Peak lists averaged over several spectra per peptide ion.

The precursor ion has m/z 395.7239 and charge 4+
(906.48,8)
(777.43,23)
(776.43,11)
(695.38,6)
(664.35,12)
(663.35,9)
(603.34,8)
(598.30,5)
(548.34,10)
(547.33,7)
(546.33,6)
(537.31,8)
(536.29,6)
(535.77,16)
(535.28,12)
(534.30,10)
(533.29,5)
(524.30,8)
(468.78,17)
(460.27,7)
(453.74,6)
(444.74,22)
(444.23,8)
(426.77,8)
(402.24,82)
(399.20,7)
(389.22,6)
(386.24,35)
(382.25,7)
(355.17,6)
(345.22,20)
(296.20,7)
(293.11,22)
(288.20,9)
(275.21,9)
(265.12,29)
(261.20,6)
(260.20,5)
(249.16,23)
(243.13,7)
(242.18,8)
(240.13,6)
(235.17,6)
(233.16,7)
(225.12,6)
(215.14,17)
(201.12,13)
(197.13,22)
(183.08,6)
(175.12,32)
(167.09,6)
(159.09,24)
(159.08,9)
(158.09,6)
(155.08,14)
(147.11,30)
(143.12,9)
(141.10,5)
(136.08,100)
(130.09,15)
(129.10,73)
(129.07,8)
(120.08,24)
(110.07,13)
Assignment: LKEIIH[Carbamidomethyl]QQMGGLR - leaning, 75% or LKE[Carbamidomethyl]IIHQQMGGLR - doubtful, 15% or [Carbamidomethyl]-LKEIIHQQMGGLR - doubtful, 5%
Source protein: Inosine-5'-monophosphate dehydrogenase (guaB, P0ADG7); Position in protein: 427-439; Taxon: Escherichia coli
Fragment annotation, assuming the first:
(906.48,8) <?>
(777.43,23) <?>
(776.43,11) <?>
(695.38,6) <?>
(664.35,12) <?>
(663.35,9) <?>
(603.34,8) <?>
(598.30,5) <?>
(548.34,10) <?>
(547.33,7) <?>
(546.33,6) <?>
(537.31,8) <?>
(536.29,6) <?>
(535.77,16) <?>
(535.28,12) <?>
(534.30,10) <?>
(533.29,5) <y5>
(524.30,8) <b8^2>
(468.78,17) <?>
(460.27,7) <b7^2>
(453.74,6) <?>
(444.74,22) <?>
(444.23,8) <?>
(426.77,8) <?>
(402.24,82) <y4>
(399.20,7) <?>
(389.22,6) <?>
(386.24,35) <?>
(382.25,7) <?>
(355.17,6) <?>
(345.22,20) <y3>
(296.20,7) <?>
(293.11,22) <?>
(288.20,9) <y2>
(275.21,9) <?>
(265.12,29) <?>
(261.20,6) <?>
(260.20,5) <?>
(249.16,23) <?>
(243.13,7) <?>
(242.18,8) <b2>
(240.13,6) <?>
(235.17,6) <?>
(233.16,7) <?>
(225.12,6) <?>
(215.14,17) <?>
(201.12,13) <?>
(197.13,22) <?>
(183.08,6) <?>
(175.12,32) <y1>
(167.09,6) <?>
(159.09,24) <?>
(159.08,9) <?>
(158.09,6) <y1-17>
(155.08,14) <?>
(147.11,30) <?>
(143.12,9) <?>
(141.10,5) <?>
(136.08,100) <?>
(130.09,15) <?>
(129.10,73) <?>
(129.07,8) <?>
(120.08,24) <?>
(110.07,13) <imm(H)>

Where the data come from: The biological source of the sample is Escherichia coli. Fragmented by HCD.